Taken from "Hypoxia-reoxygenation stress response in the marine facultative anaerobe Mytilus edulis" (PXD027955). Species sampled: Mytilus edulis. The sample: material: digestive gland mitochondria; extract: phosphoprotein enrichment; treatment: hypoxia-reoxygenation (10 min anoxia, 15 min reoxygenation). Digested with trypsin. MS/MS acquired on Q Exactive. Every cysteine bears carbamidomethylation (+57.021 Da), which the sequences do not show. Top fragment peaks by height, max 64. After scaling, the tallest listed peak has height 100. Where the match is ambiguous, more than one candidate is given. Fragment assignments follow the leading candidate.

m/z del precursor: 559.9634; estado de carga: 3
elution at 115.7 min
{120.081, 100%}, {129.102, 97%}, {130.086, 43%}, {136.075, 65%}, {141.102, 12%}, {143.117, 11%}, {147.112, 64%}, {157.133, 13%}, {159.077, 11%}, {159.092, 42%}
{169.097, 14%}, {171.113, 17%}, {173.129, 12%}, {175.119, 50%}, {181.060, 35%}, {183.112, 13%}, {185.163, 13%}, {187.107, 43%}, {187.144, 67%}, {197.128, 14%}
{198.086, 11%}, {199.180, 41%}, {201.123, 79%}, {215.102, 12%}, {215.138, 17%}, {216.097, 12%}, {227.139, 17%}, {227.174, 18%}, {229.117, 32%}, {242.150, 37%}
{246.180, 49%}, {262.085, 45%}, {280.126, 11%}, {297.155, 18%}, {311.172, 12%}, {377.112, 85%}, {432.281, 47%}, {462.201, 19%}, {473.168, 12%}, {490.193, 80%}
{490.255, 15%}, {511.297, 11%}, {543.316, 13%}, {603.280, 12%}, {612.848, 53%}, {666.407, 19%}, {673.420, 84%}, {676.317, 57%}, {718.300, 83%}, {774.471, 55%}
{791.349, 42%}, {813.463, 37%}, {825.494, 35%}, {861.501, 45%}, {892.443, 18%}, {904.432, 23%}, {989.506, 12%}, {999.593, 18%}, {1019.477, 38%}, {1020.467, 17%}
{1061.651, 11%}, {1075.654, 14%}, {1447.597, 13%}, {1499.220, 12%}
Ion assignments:
147.112  y1 +K
246.180  y2 +V
173.129  y3++ +V
432.281  y4 +S
673.420  y6 +IQ
774.471  y7 +T
861.501  y8 +S
262.085  b2 +NM[+15.9949]
377.112  b3 +D
490.193  b4 +L
603.280  b5 +L
718.300  b6 +D
129.102  y1-H2O
130.086  y1-NH3
543.316  y5-NH3
198.086  b2-CH4SO
473.168  b4-NH3
462.201  a4
Candidates:
1. NM[+15.9949]DLLDVSTIQSVVK, confident, 99%
Molecular formula: C71H124N18O26S
Mass error: +1.7 ppm
Share of listed intensity explained: 40%
Cleavages seen: 12 of 14
From protein: Phosphonoacetaldehyde hydrolase (MEDL_19683, A0A8S3R7M8)
Neutral mass: 1676.868 Da
Residues the ladder does not order: N1-M2, I10-Q11